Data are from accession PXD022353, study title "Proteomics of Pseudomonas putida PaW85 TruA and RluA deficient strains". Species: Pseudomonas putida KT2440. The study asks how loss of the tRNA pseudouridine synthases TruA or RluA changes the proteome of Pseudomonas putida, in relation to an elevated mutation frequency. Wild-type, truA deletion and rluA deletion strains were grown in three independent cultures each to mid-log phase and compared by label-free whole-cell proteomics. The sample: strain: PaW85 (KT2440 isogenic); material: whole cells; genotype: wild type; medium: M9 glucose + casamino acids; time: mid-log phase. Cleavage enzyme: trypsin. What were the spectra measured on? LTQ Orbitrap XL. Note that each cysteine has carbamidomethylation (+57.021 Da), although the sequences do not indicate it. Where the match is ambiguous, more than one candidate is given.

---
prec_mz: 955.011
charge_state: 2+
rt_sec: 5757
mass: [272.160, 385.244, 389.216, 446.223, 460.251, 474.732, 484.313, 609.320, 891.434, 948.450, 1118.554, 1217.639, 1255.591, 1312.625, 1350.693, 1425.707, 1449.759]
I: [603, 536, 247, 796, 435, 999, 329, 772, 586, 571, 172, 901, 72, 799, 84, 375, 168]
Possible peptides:
  TAVLVLGHADSSGAAVANQK | highly likely
PTMs: none | Theoretical neutral mass: 1908.0065 Da | Explained intensity: 45% | Bond coverage: 9 of 19 | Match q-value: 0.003 | From protein: OmpA family protein (PP_1128, Q88NS6) | Position in protein: 179-198 | Taxon: Pseudomonas putida | Observed mass: 1908.007 Da | Order taken from the database: T1-V3, A9-A15, N18-K20
Labelled peaks:
- y(3) +NQK, 389.22
- y(4) +A, 460.25
- y(12), 1118.55
- y(13) +H, 1255.59
- y(14) +G, 1312.63
- y(15) +L, 1425.71
- b(3) +TAV, 272.16
- b(4) +L, 385.24
- b(5) +V, 484.31
- b(15), 1350.69
- b(16) +V, 1449.76